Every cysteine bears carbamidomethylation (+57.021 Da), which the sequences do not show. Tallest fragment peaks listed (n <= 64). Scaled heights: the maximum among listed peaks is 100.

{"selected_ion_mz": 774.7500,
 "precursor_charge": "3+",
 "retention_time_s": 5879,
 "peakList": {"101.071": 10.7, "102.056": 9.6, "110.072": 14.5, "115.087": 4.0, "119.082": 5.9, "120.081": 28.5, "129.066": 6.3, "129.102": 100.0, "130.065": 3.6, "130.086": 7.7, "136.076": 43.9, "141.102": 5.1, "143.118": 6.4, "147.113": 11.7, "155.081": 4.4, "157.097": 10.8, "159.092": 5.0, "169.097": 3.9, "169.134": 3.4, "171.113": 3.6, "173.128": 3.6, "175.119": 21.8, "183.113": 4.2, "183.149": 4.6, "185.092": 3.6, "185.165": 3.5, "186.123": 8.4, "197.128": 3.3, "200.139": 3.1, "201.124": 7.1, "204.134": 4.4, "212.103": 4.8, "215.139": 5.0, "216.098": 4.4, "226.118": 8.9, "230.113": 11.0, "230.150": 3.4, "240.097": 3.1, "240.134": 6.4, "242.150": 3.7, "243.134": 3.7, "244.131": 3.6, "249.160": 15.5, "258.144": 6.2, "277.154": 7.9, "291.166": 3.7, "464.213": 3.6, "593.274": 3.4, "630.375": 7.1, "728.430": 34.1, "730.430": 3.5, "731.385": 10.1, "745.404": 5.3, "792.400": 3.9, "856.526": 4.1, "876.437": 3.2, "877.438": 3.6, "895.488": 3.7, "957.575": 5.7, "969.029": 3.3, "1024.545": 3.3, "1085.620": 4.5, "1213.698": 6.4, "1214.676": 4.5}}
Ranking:
#1 GVTQFGNKYIQ(deam)QTKPLTLER [0.65]
#2 GVTQFGN(deam)KYIQQTKPLTLER [0.25]
#3 GVTQFGNKYIQQ(deam)TKPLTLER [0.05]
The fragments leave the site open.
Source protein: Cleavage and polyadenylation specificity factor subunit 5 (NUDT21, O43809)
Protein's organism: Homo sapiens
Explained peaks for the first candidate:
175.12: y1
728.43: y6
856.53: y7
957.58: y8
1085.62: y9
1214.68: y10
895.49: y15 2+
969.03: y16 2+
157.10: b2
258.14: b3
1024.55: y17-NH3 2+
240.13: b3-H2O
129.10: a2
230.15: a3
173.13: internal-VT-CO
183.11: internal-VT-H2O
197.13: internal-LT-H2O
201.12: internal-VT
212.10: internal-TQ-H2O
215.14: internal-LT
230.11: internal-TQ
243.13: internal-IQ(deam)
249.16: internal-YI-CO
277.15: internal-YI
101.07: immonium Q
102.06: immonium E
120.08: immonium F
136.08: immonium Y

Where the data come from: Sample origin: Homo sapiens. The sample: material: peripheral blood mononuclear cells; treatment: inflammatory stimulation; extract: nuclear proteins; method: Q Exactive LC-MS/MS. The sample was digested using trypsin. Fragmentation method: HCD.